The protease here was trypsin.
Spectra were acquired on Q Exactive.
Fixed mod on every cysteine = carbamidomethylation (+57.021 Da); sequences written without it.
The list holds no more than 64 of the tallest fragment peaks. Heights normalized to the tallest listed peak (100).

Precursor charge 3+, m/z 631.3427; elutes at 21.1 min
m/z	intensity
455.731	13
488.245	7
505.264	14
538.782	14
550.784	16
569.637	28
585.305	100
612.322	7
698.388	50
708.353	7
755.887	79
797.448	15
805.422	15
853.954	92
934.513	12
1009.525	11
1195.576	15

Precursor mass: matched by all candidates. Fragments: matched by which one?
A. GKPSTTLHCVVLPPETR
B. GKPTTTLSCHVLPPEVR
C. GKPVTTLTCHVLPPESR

Choose C, GKPVTTLTCHVLPPESR. Matched fragment ions of the b and y series: 2 for A, 2 for B and 9 for C.

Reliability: almost certain, 99%
Peaks accounted for: y4 = 488.245, y15 3+ = 569.637, y5 = 585.305, y6 = 698.388, y13 2+ = 755.887, y7 = 797.448, y14 2+ = 805.422, y15 2+ = 853.954, y8 = 934.513, y10 = 1195.576